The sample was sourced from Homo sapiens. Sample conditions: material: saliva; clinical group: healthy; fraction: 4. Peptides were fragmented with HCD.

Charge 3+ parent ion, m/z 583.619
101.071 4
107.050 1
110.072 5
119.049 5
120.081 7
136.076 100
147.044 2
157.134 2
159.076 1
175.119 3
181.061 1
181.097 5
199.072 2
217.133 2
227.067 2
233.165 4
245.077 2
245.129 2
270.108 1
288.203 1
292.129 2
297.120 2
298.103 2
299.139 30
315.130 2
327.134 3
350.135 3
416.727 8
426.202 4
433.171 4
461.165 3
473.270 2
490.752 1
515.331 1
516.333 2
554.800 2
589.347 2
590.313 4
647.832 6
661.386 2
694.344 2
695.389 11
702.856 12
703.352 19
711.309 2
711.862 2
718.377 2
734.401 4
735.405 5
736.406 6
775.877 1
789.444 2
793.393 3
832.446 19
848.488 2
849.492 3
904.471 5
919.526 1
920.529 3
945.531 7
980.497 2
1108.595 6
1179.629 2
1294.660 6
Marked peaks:
426.202	y3
695.389	y5
832.446	y6
416.727	y6++
945.531	y7
473.270	y7++
1108.595	y8
554.800	y8++
1179.629	y9
590.313	y9++
1294.660	y10
647.832	y10++
711.862	y11++
793.393	y12++
327.134	b2
703.352	y11-NH3++
775.877	b12-NH3++
299.139	a2
217.133	internal-PF-CO
245.129	internal-PF
292.129	internal-YQ
315.130	internal-QN[Deamidated]A
350.135	internal-N[Deamidated]AY
101.071	Q immonium
110.072	H immonium
120.081	F immonium
136.076	Y immonium
Top candidate: YYQN[Deamidated]AYLHLRPFY
Probability: 99%
Other candidates: nothing close
PTMs: deamidation on N4
Calculated mass: 1747.8358 Da
Protein match: Alpha-2-macroglobulin-like protein 1 (A2ML1, A8K2U0)
Neutral mass: 1747.835 Da